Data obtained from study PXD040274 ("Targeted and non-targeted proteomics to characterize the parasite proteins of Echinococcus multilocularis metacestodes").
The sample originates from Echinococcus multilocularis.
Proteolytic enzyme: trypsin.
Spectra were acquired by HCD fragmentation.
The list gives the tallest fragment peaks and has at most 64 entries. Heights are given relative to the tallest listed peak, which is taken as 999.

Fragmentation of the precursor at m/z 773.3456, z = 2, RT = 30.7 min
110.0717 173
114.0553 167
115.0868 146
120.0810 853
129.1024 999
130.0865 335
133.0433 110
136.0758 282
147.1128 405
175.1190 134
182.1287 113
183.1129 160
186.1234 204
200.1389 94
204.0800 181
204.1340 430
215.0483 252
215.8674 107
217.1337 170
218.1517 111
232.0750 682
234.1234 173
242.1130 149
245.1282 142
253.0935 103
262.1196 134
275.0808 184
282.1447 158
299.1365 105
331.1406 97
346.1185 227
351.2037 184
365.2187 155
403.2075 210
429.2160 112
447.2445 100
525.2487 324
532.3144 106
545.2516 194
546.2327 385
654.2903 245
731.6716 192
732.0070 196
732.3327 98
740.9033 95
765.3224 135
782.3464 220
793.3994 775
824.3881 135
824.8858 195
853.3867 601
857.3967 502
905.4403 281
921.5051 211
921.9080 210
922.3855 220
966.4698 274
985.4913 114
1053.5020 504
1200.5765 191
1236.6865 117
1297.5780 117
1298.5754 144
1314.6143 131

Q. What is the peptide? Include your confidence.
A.
1. AC(cam)NFSLAQEC(cam)FAK - 99%

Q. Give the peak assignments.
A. 129.10 is y1-H2O, 120.08 is immonium F, 232.08 is b2, 853.39 is y7, 1053.50 is y9, 147.11 is y1, 130.09 is y1-NH3, 525.25 is y4, 966.47 is y8, 654.29 is y5, 346.12 is b3, 782.35 is y6, 1200.58 is y10, 204.08 is a2, 365.22 is y3, 1298.58 is y11-NH3+i, 765.32 is y6-NH3, 1314.61 is y11, 1297.58 is y11-NH3, 218.15 is y2, 133.04 is immonium C(cam), 200.14 is y2-H2O

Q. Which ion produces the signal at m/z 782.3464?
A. m/z 782.3464 represents y6, namely the last 6 residues (QECFAK), charge 1+.

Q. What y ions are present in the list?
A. y1, y2, y3, y4, y5, y6, y7, y8, y9, y10 and y11.

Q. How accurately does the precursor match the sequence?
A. Calc. m/z 773.3449, error +0.9 ppm.